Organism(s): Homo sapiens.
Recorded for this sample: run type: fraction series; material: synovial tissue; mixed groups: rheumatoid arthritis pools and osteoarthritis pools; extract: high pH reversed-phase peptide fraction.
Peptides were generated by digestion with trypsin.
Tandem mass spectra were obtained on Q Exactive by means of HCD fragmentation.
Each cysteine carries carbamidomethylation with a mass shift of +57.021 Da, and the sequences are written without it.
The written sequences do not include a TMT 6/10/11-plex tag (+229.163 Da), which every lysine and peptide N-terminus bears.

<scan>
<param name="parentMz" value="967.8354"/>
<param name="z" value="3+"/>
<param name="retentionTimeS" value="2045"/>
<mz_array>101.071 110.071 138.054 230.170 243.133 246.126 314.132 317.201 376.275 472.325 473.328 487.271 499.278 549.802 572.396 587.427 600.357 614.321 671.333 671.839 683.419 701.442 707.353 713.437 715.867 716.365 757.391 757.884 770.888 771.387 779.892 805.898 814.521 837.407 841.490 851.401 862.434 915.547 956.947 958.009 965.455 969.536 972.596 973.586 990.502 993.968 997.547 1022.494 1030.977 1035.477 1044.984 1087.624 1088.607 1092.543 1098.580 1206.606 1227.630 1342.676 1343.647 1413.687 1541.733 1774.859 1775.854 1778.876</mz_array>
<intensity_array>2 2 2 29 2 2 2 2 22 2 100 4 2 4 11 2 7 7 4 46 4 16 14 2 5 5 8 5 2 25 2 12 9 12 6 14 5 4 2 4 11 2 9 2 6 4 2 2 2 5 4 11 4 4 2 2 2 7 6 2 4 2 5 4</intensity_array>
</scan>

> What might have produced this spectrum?
KCSYTEDAQCIDGTIEVPK [secure, 99%]

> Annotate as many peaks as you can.
m/z 376.275: y1
m/z 473.328: y2
m/z 572.396: y3
m/z 701.442: y4
m/z 814.521: y5
m/z 972.596: y7
m/z 1087.624: y8
m/z 587.427: b1
m/z 997.547: b4
m/z 499.278: b4^2+
m/z 1098.580: b5
m/z 549.802: b5^2+
m/z 1227.630: b6
m/z 614.321: b6^2+
m/z 1342.676: b7
m/z 671.839: b7^2+
m/z 1413.687: b8
m/z 707.353: b8^2+
m/z 771.387: b9^2+
m/z 851.401: b10^2+
m/z 965.455: b12^2+
m/z 993.968: b13^2+
m/z 683.419: y4-H2O
m/z 956.947: b12-NH3^2+
m/z 1035.477: b14-H2O^2+
m/z 243.133: internal IE
m/z 101.071: Imm-Q
m/z 230.170: whole tag